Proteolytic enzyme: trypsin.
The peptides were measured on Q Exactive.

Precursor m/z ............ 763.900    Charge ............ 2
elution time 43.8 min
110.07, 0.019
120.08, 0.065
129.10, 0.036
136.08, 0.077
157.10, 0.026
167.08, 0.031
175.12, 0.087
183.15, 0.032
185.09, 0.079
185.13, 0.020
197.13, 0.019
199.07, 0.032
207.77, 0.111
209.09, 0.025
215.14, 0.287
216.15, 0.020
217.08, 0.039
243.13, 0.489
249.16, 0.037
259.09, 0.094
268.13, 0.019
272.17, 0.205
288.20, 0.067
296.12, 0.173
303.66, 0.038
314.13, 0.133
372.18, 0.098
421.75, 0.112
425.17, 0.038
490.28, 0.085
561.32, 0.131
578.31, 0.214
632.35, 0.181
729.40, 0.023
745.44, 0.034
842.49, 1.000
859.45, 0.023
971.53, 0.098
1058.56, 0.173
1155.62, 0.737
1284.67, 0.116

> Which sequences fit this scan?
IEEPSEPLAAAMLR, 99%

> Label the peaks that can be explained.
int PS-CO 157.10
int PS-H2O 167.08
y1 175.12
int PS 185.09
int LA 185.13
int SE-H2O 199.07
a2 215.14
int SE 217.08
b2 243.13
int EE 259.09
y2 288.20
int EPS-H2O 296.12
int EPS 314.13
b3 372.18
y8++ 421.75
y4 490.28
y5 561.32
y11++ 578.31
y6 632.35
y7 745.44
y8 842.49
y9 971.53
y10 1058.56
y11 1155.62
y12 1284.67